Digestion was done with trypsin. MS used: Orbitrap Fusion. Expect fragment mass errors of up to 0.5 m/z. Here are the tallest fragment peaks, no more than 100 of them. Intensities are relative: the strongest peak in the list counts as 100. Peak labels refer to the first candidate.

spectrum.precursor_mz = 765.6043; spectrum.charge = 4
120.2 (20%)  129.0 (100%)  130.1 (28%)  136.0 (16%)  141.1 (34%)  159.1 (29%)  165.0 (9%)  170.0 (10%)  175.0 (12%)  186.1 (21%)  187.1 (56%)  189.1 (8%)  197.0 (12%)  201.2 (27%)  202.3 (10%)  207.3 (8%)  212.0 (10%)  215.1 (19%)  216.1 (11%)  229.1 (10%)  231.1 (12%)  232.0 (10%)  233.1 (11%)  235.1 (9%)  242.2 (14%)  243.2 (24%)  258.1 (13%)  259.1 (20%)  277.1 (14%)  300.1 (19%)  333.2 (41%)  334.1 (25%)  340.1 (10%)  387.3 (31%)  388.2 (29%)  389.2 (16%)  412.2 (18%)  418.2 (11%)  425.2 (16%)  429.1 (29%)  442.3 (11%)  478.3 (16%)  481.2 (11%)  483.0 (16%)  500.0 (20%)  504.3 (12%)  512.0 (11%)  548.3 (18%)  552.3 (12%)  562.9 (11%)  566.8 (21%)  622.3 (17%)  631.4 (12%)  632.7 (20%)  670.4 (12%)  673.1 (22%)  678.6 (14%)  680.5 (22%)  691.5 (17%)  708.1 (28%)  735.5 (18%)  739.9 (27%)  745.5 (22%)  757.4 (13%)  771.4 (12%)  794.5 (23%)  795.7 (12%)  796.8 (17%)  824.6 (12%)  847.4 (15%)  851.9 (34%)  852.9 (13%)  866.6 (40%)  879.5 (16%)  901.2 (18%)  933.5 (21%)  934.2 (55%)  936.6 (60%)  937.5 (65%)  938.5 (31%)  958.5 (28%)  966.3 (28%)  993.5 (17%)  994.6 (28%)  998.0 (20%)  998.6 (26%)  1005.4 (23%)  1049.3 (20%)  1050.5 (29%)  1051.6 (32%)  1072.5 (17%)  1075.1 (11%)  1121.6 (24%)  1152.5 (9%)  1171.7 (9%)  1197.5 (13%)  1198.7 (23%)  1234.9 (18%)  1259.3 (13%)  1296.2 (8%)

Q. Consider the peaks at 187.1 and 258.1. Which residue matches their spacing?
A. The match is alanine (A): gap 71.0, residue mass 71.0.

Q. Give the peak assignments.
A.
y1 175.0
y3 478.3
y5 680.5
y15²⁺ 901.2
y16²⁺ 936.6
b2 187.1
b3 258.1
b9 1051.6
b14²⁺ 794.5
imm(F) 120.2
imm(Y) 136.0

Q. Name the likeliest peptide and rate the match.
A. ADADFMIWTHADNVEALQSTYSDFRR, very likely, 95%

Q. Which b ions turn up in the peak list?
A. b2, b3, b9 and b14.

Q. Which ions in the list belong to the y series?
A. y1, y3, y5, y15 and y16.

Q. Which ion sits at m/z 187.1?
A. The signal at m/z 187.1 corresponds to b2, namely the first 2 residues (AD), charge 1+.

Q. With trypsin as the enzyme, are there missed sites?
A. Yes: after R25 (1 in all).